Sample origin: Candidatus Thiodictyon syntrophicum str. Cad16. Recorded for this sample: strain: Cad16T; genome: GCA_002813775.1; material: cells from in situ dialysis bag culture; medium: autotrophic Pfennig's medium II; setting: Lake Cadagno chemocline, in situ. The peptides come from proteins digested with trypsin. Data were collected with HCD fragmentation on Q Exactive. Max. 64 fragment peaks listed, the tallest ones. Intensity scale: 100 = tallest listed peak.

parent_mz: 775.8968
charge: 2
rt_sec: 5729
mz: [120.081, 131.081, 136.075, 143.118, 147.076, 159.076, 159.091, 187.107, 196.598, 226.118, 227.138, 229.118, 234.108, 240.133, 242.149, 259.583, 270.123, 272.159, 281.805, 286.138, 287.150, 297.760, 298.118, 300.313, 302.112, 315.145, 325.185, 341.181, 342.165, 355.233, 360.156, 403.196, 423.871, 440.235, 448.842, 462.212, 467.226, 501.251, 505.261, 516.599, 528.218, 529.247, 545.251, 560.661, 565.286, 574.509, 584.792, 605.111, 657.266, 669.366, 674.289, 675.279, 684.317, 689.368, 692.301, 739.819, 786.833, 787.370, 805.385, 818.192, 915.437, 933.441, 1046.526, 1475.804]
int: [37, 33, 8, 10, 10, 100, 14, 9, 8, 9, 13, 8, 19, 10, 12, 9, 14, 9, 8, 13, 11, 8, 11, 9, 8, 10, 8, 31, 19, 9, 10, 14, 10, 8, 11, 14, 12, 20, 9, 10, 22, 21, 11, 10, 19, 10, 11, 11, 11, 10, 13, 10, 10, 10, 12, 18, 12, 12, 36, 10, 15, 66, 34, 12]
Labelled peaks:
ion	m/z
y2 +AG	147.076
y3 +S	234.108
y6 +TGI	505.261
b2 +QW	315.145
b3 +F	462.212
b5 +TE	692.301
b6 +L	805.385
b7 +Q	933.441
b8 +I	1046.526
b2-NH3	298.118
b4-H2O	545.251
b5-H2O	674.289
b5-NH3	675.279
b6-H2O	787.370
b7-H2O	915.437
a2	287.150
internal ITG	272.159
internal LQI	355.233
immonium F	120.081
immonium W	159.091
Sequences that fit:
* QWFTELQITGISAG (prob. 99%)
Mods: none; Cleavages seen: 8 of 13; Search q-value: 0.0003; Protein: Large ribosomal subunit protein bL21 (rplU, A0A2K8UDU7); Organism: Candidatus Thiodictyon; Neutral mass: 1549.779 Da; Residues the ladder does not order: Q1-W2, T4-E5, T9-I11, A13-G14